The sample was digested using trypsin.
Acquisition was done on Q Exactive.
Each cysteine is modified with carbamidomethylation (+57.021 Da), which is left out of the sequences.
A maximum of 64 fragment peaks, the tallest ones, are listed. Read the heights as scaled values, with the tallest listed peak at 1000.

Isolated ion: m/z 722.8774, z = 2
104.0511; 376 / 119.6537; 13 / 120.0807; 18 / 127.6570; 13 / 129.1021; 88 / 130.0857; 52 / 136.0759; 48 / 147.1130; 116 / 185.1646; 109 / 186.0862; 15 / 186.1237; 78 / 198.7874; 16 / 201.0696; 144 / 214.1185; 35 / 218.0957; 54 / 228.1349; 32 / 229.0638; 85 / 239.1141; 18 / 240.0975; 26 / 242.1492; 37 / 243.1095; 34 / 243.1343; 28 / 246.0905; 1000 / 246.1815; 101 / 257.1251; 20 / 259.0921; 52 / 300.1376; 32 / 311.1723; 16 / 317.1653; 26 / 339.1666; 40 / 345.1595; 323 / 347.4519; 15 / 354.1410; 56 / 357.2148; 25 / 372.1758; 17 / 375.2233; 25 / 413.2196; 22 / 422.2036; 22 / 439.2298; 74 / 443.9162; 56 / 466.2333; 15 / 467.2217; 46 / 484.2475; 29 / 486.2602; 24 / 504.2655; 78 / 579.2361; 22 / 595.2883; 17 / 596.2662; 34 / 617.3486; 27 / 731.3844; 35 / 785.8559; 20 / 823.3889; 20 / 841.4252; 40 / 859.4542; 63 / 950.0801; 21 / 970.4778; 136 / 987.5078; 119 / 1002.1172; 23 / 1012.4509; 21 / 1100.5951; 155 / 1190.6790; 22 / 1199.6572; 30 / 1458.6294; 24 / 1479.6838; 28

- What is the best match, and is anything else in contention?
  1. MNVIQQNIEEVK 0.99

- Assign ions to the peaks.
  104.05 M immonium, 129.10 y1-H2O, 130.09 y1-NH3, 147.11 y1, 186.12 NV-CO internal, 214.12 NV internal, 218.10 a2, 228.13 NI internal, 229.06 b2-NH3, 242.15 IQ internal, 243.11 QN internal, 243.13 IE internal, 246.09 b2, 246.18 y2, 257.13 QQ internal, 259.09 EE internal, 317.17 a3, 345.16 b3, 357.21 y3-H2O, 372.18 IEE internal, 375.22 y3, 484.25 IQQN internal, 486.26 y4-H2O, 504.27 y4, 617.35 y5, 731.38 y6, 859.45 y7, 970.48 y8-NH3, 987.51 y8, 1100.60 y9, 1199.66 y10

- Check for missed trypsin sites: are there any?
  Missed sites: 0.

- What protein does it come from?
  Pyridoxal phosphate homeostasis protein (FUT82_16385, A0A0B7GYT0, Treponema phagedenis), residues 1 to 12.

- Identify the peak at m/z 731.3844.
  Ion y6 is the peak at m/z 731.3844: the last 6 residues (NIEEVK), charge 1+.

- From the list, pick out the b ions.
  b2 and b3.